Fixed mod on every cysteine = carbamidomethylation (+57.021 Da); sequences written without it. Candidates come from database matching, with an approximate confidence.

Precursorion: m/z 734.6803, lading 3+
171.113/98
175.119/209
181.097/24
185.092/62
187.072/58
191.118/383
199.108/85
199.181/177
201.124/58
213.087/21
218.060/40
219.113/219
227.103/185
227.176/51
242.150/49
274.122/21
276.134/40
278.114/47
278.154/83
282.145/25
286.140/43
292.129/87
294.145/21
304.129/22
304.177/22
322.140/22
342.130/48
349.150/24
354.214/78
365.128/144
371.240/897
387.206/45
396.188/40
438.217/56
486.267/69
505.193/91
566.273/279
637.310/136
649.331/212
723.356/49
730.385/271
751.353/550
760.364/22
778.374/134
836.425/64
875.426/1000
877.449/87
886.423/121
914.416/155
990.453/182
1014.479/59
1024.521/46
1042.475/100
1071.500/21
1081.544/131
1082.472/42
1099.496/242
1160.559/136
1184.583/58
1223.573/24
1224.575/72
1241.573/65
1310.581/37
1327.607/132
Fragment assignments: nothing assigned
Possible peptides: unidentified

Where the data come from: Digested with trypsin. Recorded on Q Exactive.